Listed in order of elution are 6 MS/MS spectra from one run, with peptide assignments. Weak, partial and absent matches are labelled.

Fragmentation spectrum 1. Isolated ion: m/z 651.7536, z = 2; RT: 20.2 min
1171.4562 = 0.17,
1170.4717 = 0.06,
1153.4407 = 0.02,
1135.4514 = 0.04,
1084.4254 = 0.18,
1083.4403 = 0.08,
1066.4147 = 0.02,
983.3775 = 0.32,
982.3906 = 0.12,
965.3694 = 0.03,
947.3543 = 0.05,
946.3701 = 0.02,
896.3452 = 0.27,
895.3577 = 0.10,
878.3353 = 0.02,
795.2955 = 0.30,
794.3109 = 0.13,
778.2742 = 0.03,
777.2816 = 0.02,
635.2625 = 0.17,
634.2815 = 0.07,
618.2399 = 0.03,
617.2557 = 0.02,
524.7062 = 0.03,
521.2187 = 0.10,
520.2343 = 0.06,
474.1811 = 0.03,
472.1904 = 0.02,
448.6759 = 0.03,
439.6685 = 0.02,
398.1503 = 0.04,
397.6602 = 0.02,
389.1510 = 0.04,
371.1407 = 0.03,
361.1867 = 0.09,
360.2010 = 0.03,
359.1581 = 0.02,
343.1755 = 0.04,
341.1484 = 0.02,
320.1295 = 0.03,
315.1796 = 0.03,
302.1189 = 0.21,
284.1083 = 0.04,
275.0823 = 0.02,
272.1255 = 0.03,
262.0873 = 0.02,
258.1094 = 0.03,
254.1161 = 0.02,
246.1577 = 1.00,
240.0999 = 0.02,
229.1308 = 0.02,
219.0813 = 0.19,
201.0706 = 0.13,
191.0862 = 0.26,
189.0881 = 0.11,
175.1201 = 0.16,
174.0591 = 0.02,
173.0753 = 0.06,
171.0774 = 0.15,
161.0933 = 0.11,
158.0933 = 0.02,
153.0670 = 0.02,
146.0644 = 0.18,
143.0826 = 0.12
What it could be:
1. MSTSTC(+57.02)NC(+57.02)N(+0.98)AR (98%)
Ion assignments:
| m/z | ion |
|---|---|
| 158.0933 | y1-NH3 |
| 161.0933 | ST-CO internal |
| 171.0774 | ST-H2O internal |
| 175.1201 | y1 |
| 189.0881 | ST internal |
| 191.0862 | a2 |
| 201.0706 | b2-H2O |
| 219.0813 | b2 |
| 229.1308 | y2-NH3 |
| 246.1577 | y2 |
| 262.0873 | TC(+57.02) internal |
| 275.0823 | C(+57.02)N internal |
| 302.1189 | b3-H2O |
| 320.1295 | b3 |
| 343.1755 | y3-H2O |
| 361.1867 | y3 |
| 389.1510 | b4-H2O |
| 398.1503 | y6^2 |
| 439.6685 | y7-H2O^2 |
| 448.6759 | y7^2 |
| 521.2187 | y4 |
| 618.2399 | y5-NH3 |
| 635.2625 | y5 |
| 778.2742 | y6-NH3 |
| 795.2955 | y6 |
| 878.3353 | y7-H2O |
| 896.3452 | y7 |
| 965.3694 | y8-H2O |
| 983.3775 | y8 |
| 1066.4147 | y9-H2O |
| 1084.4254 | y9 |
| 1153.4407 | y10-H2O |
| 1171.4562 | y10 |

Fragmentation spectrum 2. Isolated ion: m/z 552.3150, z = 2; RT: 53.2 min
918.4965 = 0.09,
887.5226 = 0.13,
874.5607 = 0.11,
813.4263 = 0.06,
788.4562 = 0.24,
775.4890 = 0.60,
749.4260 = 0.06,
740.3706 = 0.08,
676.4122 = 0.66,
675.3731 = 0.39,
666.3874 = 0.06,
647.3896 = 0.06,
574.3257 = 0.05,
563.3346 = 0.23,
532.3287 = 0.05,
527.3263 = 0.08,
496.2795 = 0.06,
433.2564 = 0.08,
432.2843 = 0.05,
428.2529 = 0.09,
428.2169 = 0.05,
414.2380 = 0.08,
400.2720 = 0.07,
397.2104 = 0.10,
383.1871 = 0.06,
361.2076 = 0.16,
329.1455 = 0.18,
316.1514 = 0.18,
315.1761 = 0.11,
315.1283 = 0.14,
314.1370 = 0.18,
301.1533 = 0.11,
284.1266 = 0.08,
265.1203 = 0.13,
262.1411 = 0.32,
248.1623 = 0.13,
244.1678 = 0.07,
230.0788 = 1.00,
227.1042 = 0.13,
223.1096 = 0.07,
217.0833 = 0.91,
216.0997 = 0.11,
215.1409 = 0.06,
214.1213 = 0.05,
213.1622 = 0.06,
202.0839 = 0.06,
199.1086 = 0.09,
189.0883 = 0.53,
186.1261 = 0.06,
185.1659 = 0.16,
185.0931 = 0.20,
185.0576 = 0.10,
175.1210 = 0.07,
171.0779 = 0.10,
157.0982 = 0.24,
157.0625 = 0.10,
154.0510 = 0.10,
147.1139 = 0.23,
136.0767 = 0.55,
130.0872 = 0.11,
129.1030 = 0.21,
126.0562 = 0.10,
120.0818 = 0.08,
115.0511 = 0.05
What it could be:
1. NN(+0.98)VVLYRPK (70%)
2. N(+0.98)NVVLYRPK (30%)
The doubt is over which residue is modified.
Ion assignments under the best match:
| m/z | ion |
|---|---|
| 129.1030 | y1-H2O |
| 130.0872 | y1-NH3 |
| 136.0767 | immonium Y |
| 147.1139 | y1 |
| 202.0839 | a2 |
| 230.0788 | b2 |
| 244.1678 | y2 |
| 301.1533 | a3 |
| 329.1455 | b3 |
| 400.2720 | y3 |
| 428.2169 | b4 |
| 433.2564 | LYR internal |
| 532.3287 | VLYR internal |
| 563.3346 | y4 |
| 775.4890 | y6 |
| 874.5607 | y7 |

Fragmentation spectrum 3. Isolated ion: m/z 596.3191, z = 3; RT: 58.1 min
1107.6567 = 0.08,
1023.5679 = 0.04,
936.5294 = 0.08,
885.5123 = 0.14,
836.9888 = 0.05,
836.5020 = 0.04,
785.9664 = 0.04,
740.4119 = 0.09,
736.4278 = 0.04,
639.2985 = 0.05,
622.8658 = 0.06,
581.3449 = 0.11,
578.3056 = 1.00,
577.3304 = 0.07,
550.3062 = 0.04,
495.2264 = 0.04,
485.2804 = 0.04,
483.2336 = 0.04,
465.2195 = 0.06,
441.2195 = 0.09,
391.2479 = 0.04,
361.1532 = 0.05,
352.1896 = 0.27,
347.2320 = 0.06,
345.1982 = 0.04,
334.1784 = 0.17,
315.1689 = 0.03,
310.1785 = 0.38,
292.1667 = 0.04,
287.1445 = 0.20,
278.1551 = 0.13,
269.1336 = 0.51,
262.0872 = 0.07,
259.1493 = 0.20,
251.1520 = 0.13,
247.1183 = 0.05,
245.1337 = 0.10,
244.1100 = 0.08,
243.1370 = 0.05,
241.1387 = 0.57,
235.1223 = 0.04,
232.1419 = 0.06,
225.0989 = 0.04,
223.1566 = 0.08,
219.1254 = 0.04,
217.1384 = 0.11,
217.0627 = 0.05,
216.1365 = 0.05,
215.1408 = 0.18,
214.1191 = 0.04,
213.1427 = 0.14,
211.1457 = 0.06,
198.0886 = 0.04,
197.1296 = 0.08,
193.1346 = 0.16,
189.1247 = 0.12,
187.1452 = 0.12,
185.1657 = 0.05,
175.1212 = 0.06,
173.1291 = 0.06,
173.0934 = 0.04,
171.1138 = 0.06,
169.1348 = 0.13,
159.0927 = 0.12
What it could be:
1. M(+15.99)NVKHHSPVYSVIMK at M+1 (50%)
Ion assignments:
| m/z | ion |
|---|---|
| 198.0886 | b2-CH4SO |
| 245.1337 | b4^2 |
| 262.0872 | b2 |
| 278.1551 | y2 |
| 361.1532 | b3 |
| 465.2195 | b8-H2O^2 |
| 577.3304 | y5 |
| 740.4119 | y6 |
| 936.5294 | y8 |
| 1023.5679 | y9 |

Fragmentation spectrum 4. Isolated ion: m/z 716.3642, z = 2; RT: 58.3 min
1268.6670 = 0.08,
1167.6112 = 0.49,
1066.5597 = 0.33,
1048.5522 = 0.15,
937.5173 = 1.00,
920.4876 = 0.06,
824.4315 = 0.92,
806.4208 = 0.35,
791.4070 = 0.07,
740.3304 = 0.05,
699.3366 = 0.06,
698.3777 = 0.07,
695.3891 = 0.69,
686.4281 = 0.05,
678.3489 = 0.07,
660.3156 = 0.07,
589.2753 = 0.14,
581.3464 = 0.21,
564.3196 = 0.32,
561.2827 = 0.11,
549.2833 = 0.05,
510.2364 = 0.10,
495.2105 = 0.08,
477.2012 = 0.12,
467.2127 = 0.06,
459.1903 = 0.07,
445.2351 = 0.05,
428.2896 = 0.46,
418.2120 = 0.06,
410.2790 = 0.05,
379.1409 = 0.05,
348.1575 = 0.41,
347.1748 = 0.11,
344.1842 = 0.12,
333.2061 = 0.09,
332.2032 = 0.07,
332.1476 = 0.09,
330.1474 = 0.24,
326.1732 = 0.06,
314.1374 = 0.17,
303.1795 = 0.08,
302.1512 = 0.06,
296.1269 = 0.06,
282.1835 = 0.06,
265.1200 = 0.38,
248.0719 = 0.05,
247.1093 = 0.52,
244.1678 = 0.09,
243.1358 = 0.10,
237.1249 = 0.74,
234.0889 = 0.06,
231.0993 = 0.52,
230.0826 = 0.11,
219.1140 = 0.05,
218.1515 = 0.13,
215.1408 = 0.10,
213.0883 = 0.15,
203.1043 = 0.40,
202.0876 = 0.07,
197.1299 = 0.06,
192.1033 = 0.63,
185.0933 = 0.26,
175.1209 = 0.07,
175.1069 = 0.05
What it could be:
1. YTTELENH(+15.99)PLAK (75%)
Ion assignments:
| m/z | ion |
|---|---|
| 185.0933 | TT-H2O internal |
| 203.1043 | TT internal |
| 213.0883 | TE-H2O internal |
| 215.1408 | EL-CO internal |
| 218.1515 | y2 |
| 231.0993 | TE internal |
| 237.1249 | a2 |
| 243.1358 | EL internal |
| 247.1093 | b2-H2O |
| 265.1200 | b2 |
| 282.1835 | PLA internal |
| 314.1374 | TTE-H2O internal |
| 326.1732 | TEL-H2O internal |
| 332.1476 | TTE internal |
| 344.1842 | TEL internal |
| 348.1575 | b3-H2O |
| 410.2790 | y4-H2O |
| 428.2896 | y4 |
| 445.2351 | TTEL internal |
| 477.2012 | b4-H2O |
| 495.2105 | b4 |
| 510.2364 | LENH(+15.99) internal |
| 564.3196 | y5-NH3 |
| 581.3464 | y5 |
| 695.3891 | y6 |
| 806.4208 | y7-H2O |
| 824.4315 | y7 |
| 920.4876 | y8-NH3 |
| 937.5173 | y8 |
| 1048.5522 | y9-H2O |
| 1066.5597 | y9 |
| 1167.6112 | y10 |
| 1268.6670 | y11 |

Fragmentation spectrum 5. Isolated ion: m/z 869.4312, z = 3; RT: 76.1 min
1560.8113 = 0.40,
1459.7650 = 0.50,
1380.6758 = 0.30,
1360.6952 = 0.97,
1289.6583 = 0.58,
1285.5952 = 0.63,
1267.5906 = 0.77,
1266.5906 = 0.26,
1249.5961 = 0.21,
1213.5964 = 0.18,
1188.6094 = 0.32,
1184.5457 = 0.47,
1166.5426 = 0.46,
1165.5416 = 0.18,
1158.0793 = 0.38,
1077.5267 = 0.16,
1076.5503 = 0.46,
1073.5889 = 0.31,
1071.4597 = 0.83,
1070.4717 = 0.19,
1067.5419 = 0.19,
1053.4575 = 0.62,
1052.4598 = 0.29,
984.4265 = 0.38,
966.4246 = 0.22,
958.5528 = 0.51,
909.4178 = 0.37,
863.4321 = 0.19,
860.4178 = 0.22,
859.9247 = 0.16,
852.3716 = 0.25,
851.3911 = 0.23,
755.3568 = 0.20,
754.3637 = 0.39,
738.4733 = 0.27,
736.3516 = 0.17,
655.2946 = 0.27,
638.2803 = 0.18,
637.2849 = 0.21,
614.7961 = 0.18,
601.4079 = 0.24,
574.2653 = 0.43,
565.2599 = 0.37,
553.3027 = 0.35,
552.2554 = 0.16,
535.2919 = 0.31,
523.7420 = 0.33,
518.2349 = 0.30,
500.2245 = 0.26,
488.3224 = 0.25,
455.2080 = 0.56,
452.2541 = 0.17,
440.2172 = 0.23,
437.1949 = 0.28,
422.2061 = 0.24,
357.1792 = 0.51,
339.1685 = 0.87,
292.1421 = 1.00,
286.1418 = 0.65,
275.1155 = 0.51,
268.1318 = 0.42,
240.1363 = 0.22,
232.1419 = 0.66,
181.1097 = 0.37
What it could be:
1. (+26.02)-HQYPVEEHTVATDDGYHLTVLR (65%)
Ion assignments:
| m/z | ion |
|---|---|
| 275.1155 | b2-NH3 |
| 292.1421 | b2 |
| 437.1949 | b3-H2O |
| 455.2080 | b3 |
| 488.3224 | y4 |
| 523.7420 | b8^2 |
| 552.2554 | b4 |
| 565.2599 | b9-H2O^2 |
| 574.2653 | b9^2 |
| 601.4079 | y5 |
| 614.7961 | b10-H2O^2 |
| 738.4733 | y6 |
| 863.4321 | precursor-H2O^3 |
| 909.4178 | b7 |
| 958.5528 | y8 |
| 1067.5419 | y19-H2O^2 |
| 1073.5889 | y9 |
| 1076.5503 | y19^2 |
| 1158.0793 | y20^2 |
| 1188.6094 | y10 |
| 1213.5964 | y21-NH3^2 |
| 1289.6583 | y11 |
| 1360.6952 | y12 |
| 1459.7650 | y13 |
| 1560.8113 | y14 |

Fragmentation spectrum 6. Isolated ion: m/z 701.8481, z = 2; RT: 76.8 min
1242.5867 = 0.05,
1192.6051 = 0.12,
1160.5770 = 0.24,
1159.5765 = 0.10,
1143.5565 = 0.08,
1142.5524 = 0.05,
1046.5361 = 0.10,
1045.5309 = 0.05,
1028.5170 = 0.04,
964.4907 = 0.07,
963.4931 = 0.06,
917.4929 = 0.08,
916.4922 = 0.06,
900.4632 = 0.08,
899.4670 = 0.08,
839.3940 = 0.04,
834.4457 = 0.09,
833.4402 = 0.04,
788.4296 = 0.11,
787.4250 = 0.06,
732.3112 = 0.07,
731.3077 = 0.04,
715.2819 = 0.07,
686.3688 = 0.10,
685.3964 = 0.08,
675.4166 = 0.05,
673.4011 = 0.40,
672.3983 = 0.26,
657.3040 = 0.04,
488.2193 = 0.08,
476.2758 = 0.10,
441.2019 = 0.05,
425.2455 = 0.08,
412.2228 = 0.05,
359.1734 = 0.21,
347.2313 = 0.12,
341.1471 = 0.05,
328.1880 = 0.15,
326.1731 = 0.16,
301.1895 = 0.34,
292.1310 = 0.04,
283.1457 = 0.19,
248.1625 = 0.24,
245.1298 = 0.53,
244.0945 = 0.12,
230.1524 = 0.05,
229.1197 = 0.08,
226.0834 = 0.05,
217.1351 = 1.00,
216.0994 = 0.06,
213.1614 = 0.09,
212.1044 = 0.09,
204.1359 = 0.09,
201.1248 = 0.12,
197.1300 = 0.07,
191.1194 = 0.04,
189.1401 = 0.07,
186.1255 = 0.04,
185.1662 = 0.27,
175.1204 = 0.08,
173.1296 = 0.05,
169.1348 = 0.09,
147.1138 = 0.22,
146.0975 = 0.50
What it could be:
1. (+26.02)-FANEQDPVEVTK (85%)
Ion assignments:
| m/z | ion |
|---|---|
| 146.0975 | a1 |
| 147.1138 | y1 |
| 169.1348 | PV-CO internal |
| 173.1296 | VT-CO internal |
| 197.1300 | PV internal |
| 201.1248 | VT internal |
| 216.0994 | NE-CO internal |
| 217.1351 | a2 |
| 226.0834 | NE-H2O internal |
| 229.1197 | VE internal |
| 230.1524 | y2-H2O |
| 244.0945 | NE internal |
| 245.1298 | b2 |
| 248.1625 | y2 |
| 326.1731 | PVE internal |
| 328.1880 | y6-NH3^2 |
| 341.1471 | QDP internal |
| 347.2313 | y3 |
| 359.1734 | b3 |
| 425.2455 | PVEV internal |
| 441.2019 | DPVE internal |
| 476.2758 | y4 |
| 488.2193 | b4 |
| 672.3983 | y6 |
| 731.3077 | b6 |
| 787.4250 | y7 |

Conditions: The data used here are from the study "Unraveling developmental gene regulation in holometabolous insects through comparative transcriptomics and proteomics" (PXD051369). Species: Bombyx mori. Experimental condition: material: whole animal; time: egg, freshly laid (white); stage: egg. Digested with trypsin. MS/MS on Orbitrap Exploris 480, fragmentation by HCD.